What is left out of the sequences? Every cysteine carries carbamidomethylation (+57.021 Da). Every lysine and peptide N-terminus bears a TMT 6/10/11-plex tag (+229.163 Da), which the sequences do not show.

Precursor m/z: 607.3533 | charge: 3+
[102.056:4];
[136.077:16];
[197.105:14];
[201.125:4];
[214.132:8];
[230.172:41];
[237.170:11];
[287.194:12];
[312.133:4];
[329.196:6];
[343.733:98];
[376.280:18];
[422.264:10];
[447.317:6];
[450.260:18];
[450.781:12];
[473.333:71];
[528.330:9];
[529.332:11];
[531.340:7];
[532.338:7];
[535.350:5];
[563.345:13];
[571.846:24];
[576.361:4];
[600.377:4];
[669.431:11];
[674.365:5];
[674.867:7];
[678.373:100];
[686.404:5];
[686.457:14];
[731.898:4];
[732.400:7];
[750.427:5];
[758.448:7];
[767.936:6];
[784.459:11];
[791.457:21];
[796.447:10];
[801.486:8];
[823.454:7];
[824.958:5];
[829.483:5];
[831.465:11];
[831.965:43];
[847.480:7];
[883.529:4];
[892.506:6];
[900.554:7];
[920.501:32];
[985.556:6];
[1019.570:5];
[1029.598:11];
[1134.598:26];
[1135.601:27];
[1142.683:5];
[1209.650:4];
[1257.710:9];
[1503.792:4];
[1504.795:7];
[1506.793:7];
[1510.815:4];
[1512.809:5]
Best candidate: GYLDIEVDGRPK
Probability correct: 99%
Calculated mass: 1819.0245 Da; Precursor mass error: +7.4 ppm; Share of listed intensity explained: 74%; Source protein: Aspartyl/glutamyl-tRNA(Asn/Gln) amidotransferase subunit B (gatB, B8FXM2); Residues: 104-115; Precursor neutral mass: 1819.038 Da
Peak annotations:
678.373 b4
343.733 y4++
473.333 y2
230.172 intact tag
920.501 b6
1135.601 b8 isotope
1134.598 b8
571.846 y8++
791.457 b5
450.260 b2
376.280 y1
136.077 immonium Y
686.457 y4
563.345 b3
450.781 y6++
287.194 b1
784.459 y5-NH3
237.170 y2++
669.431 y4-NH3
1029.598 y7
422.264 a2
1257.710 y9
801.486 y5
214.132 int. GR
674.867 b10++ isotope
900.554 y6
892.506 a6
1019.570 b7
1142.683 y8
674.365 b10++
535.350 a3
102.056 immonium E
883.529 y6-NH3

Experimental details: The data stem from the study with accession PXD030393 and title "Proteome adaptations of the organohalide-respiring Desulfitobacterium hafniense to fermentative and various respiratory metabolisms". The material is from Desulfitobacterium hafniense DCB-2. Conditions of this sample: strain: DCB-2; material: cells; extract: OFF-Gel peptide fraction; fraction: 02. Digestion enzyme: trypsin. Data were collected with HCD fragmentation on Orbitrap Fusion Lumos.